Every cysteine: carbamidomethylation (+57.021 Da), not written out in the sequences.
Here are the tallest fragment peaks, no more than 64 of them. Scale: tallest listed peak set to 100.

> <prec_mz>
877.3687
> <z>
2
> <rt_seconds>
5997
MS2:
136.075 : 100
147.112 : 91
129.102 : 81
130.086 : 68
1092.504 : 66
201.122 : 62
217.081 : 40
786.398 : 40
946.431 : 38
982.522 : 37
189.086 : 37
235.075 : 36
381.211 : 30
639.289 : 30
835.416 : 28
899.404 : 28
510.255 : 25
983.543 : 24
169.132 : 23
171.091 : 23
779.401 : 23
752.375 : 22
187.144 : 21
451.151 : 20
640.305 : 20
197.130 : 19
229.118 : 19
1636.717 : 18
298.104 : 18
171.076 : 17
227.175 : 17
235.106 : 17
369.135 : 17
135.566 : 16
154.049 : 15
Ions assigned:
- 147.112: y1
- 129.102: y1-H2O
- 130.086: y1-NH3
- 1092.504: y9-CH4SO
- 217.081: b2
- 189.086: a2
- 381.211: y3
- 639.289: y5
- 835.416: y7-CH4SO
- 899.404: y7
- 510.255: y4
- 752.375: y6
- 451.151: b4
Putative peptide: SEM[Oxidation]SFEQM[Oxidation]LEESFK (prob. 99%)
Elemental formula: C74H112N16O29S2
Theoretical neutral mass: 1752.7223 Da
Mass error: +0.3 ppm
Explained intensity: 48%
Cleavages seen: 8 of 13
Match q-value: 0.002
Stretches of unproven order: S1-E2, M3-S4, F5-Q7, S12-F13

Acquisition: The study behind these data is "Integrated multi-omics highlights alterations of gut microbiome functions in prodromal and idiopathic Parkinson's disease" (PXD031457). Recorded for this sample: organism: human gut metagenome; material: feces. Proteolytic enzyme: trypsin. Run on Q Exactive HF.